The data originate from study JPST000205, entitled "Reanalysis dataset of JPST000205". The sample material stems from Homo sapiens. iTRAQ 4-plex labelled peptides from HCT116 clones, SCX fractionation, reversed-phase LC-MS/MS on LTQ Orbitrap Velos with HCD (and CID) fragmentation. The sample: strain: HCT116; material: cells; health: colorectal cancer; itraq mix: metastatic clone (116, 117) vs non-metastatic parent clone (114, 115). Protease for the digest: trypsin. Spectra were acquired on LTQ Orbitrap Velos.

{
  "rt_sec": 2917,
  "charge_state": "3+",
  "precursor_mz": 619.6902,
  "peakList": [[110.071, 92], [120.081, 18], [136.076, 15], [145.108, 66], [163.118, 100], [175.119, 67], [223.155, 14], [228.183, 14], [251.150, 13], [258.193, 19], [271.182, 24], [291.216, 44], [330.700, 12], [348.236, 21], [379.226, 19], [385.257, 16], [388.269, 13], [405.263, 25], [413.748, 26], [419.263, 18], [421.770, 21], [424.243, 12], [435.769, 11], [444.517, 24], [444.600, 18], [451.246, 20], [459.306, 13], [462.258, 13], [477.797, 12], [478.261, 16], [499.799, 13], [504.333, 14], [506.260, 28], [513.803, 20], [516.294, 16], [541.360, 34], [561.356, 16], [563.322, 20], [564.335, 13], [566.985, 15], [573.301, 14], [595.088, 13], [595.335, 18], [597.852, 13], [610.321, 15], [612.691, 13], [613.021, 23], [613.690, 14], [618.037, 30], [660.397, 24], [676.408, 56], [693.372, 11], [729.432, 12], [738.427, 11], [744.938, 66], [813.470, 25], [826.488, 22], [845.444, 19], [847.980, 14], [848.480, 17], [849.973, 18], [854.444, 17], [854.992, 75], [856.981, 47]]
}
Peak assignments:
110.07 → immonium H
175.12 → y1
145.11 → tag ion
744.94 → y13 2+
676.41 → y12 2+
541.36 → y4
506.26 → b3
413.75 → y7 2+
813.47 → y14 2+
271.18 → y4 2+
826.49 → y7
563.32 → y10 2+
516.29 → b8 2+
385.26 → y3
613.69 → parent-H2O 3+
738.43 → y6-NH3
Suggested sequence: [+144.1021]-SHHLLGLEAVDRPLR (99%)
PTMs: an iTRAQ 4-plex tag on the N-terminus; Elemental formula: C79[13C]3H137N26[15N]O22; Calculated mass: 1856.0502 Da; Share of listed intensity explained: 37%; Cleavages seen: 8 of 14; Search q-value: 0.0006; Protein: TBC1 domain family member 2A (TBC1D2, Q9BYX2); Protein's organism: Homo sapiens; Residues whose order the peaks leave open: G6-E8, A9-D11, P13-L14